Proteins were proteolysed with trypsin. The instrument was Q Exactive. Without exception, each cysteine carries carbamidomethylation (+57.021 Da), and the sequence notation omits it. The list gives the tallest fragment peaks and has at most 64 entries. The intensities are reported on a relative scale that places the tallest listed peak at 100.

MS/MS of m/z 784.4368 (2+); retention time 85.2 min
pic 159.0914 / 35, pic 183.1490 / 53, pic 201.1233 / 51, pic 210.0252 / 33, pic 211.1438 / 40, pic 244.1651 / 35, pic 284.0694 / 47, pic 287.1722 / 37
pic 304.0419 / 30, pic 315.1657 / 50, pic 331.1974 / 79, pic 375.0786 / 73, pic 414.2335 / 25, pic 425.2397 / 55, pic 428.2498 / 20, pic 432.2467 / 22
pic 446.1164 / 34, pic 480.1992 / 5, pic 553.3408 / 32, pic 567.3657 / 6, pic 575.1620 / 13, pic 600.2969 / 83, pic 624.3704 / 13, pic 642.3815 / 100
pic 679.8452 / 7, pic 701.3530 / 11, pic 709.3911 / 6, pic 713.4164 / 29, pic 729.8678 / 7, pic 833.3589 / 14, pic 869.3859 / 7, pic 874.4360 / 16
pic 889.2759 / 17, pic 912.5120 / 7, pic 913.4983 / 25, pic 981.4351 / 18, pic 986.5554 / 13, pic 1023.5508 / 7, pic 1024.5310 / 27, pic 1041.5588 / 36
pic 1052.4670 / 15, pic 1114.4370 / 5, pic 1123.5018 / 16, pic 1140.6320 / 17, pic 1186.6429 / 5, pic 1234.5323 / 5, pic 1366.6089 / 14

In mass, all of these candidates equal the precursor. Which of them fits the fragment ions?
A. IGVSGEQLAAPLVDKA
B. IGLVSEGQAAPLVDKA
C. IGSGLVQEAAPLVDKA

The answer is C. Matching b and y ions: 5 for A, 5 for B and 9 for C.

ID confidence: near certain
Labelled peaks: y6 642.38, int(PLVD) 425.24, y2-NH3 201.12, b4 315.17, a4 287.17, y10 1041.56, y7 713.42, y10-NH3 1024.53, y4-H2O 414.23, y9 913.50, y4 432.25, b5 428.25, y11 1140.63, y6-H2O 624.37, b11 1023.55